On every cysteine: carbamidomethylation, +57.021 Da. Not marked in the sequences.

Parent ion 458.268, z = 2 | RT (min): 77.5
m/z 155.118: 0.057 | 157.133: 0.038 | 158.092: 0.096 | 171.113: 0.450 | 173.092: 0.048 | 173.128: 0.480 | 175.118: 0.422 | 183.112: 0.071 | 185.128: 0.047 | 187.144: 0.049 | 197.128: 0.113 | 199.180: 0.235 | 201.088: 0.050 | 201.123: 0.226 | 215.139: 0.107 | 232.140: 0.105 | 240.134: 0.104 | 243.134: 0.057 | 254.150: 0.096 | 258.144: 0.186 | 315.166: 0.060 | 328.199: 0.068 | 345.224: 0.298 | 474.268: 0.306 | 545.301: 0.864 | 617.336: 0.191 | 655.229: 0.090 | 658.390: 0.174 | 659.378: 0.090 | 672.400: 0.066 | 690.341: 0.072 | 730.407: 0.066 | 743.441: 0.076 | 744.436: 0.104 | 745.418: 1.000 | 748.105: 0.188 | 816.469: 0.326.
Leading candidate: VASLAELGR
Probability correct: 99%
Mods: none
Backbone bonds with an ion: 7 of 8
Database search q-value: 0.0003
Residues the ladder does not order: V1-A2
Annotated peaks: {"745.42": "y7", "545.30": "y5", "173.13": "int(SL-CO)", "171.11": "b2", "175.12": "y1", "474.27": "y4", "345.22": "y3", "201.12": "int(SL)", "258.14": "b3", "658.39": "y6", "215.14": "int(EL-CO)", "232.14": "y2", "240.13": "b3-H2O", "158.09": "y1-NH3", "183.11": "int(SL-H2O)", "328.20": "y3-NH3", "243.13": "int(EL)", "201.09": "int(AE)", "173.09": "int(AE-CO)", "185.13": "int(LA)", "157.13": "int(LA-CO)"}

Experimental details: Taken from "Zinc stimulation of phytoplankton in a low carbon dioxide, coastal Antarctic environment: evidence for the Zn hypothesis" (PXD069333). Proteolysis: trypsin. Spectra were acquired on Orbitrap Fusion.